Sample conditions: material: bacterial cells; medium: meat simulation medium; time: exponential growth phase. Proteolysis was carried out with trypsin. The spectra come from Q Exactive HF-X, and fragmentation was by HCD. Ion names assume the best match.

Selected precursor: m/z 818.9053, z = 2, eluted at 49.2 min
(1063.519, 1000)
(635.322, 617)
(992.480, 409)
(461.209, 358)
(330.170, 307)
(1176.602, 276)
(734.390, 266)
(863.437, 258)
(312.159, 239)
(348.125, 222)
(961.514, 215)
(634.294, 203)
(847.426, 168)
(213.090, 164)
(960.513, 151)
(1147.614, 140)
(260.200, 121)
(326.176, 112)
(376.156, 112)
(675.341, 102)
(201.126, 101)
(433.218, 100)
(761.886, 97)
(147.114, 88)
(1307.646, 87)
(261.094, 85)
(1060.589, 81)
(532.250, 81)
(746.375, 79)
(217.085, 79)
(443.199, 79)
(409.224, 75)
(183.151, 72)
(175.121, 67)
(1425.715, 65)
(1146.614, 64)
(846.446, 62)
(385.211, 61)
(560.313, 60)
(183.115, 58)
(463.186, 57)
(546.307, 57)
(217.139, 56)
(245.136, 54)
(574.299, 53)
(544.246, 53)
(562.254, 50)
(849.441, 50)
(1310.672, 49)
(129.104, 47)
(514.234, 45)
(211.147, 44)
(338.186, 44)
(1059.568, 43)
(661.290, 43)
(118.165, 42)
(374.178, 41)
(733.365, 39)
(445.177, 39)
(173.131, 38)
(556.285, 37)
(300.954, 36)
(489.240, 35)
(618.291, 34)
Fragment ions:
175.12: y1
338.19: y2
409.22: y3
635.32: y5
734.39: y6
863.44: y7
992.48: y8
1063.52: y9
1176.60: y10
1307.65: y11
201.13: b2
330.17: b3
461.21: b4
574.30: b5
618.29: y5-NH3
183.12: b2-H2O
312.16: b3-H2O
443.20: b4-H2O
556.29: b5-H2O
173.13: a2
433.22: a4
217.09: SE internal
217.14: MI-CO internal
245.14: MI internal
261.09: EM internal
348.13: SEM internal
374.18: EMI internal
Rank 1: ISEMIAEEVPEAYR
Estimated confidence: 99%
Other possibilities: none
Modifications: none | Chemical formula: C71H113N17O25S | Matched intensity: 62% | Cleavages seen: 11 of 13 | Measured neutral mass: 1635.796 Da
Looks chimeric with: LPDYSVITADNADIK, 2+, precursor 817.93. Ions: y1 147.11, b2 211.15, y2 260.20, b3 326.18, b4 489.24, y5 560.31, b6 675.34, y7 746.38, y8 847.43, b9 960.51, y11 1146.61